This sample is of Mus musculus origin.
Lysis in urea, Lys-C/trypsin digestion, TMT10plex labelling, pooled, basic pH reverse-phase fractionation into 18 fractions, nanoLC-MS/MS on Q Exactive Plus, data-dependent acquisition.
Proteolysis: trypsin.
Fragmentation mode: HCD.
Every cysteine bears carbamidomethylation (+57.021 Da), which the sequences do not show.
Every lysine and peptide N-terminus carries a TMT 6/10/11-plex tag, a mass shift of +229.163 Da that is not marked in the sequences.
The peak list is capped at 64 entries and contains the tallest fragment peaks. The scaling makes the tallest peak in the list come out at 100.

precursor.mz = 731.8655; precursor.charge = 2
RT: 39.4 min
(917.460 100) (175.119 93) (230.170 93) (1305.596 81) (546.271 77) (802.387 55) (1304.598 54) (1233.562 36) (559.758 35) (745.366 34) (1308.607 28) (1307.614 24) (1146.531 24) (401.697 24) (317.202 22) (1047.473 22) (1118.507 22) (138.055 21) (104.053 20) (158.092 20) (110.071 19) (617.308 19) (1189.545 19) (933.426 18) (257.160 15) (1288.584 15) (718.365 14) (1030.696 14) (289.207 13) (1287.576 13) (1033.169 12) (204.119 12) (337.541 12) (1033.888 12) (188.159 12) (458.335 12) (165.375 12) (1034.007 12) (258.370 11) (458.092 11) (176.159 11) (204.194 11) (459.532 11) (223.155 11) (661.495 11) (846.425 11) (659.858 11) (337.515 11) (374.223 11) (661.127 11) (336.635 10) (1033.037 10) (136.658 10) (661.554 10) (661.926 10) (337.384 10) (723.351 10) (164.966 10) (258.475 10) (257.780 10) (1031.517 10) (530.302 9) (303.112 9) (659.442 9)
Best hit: SGGDAQGMNAAVR (high)
Formula: C55[13C]4H100N19[15N]O21S | Mass error: -2.2 ppm | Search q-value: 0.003 | Neutral mass: 1461.716 Da | Order not shown by the fragments: G3-D4
Fragment assignments:
m/z 917.460: y9+
m/z 175.119: y1+
m/z 230.170: whole tag
m/z 546.271: b4+
m/z 802.387: b7+
m/z 745.366: b6+
m/z 1146.531: y12+
m/z 317.202: b1+
m/z 1047.473: b9+
m/z 1118.507: b10+
m/z 104.053: M immonium
m/z 158.092: y1-NH3+
m/z 617.308: b5+
m/z 1189.545: b11+
m/z 933.426: b8+
m/z 257.160: y2-NH3+
m/z 718.365: y7+
m/z 289.207: a1+
m/z 846.425: y8+
m/z 374.223: b2+
m/z 723.351: prec-NH3++
m/z 530.302: y5+
m/z 303.112: int. GMN